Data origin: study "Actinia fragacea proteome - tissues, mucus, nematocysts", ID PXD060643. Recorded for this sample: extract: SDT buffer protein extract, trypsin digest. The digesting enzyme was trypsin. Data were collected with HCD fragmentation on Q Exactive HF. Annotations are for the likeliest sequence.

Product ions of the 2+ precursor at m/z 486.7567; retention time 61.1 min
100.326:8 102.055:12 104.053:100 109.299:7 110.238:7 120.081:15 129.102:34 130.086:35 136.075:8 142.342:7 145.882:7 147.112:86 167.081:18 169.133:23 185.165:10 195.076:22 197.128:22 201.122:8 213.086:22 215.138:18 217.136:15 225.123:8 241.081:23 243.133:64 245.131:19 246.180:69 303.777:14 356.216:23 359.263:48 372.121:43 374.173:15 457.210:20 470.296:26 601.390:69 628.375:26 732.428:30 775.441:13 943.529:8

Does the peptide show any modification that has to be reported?
Yes. Present: cyclisation to pyroglutamate on the N-terminus.

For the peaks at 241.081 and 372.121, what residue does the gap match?
Here the gap is 131.040, a match for methionine (M) with its residue mass of 131.040.

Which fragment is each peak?
y1 +K 147.11
y2 +V 246.18
y3 +I 359.26
y5 +LE 601.39
y6 +M 732.43
b2 +[Gln->pyro-Glu]-QE 241.08
b3 +M 372.12
y1-H2O 129.10
y1-NH3 130.09
y4-H2O 470.30
a2 213.09
internal-LE-CO 215.14
internal-ML-CO 217.14
internal-LE-H2O 225.12
internal-LE 243.13
internal-ML 245.13
internal-LEI 356.22
internal-EML 374.17
immonium E 102.06
immonium M 104.05

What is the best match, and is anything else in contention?
[Gln->pyro-Glu]-QEMLEIVK
Match probability: 99%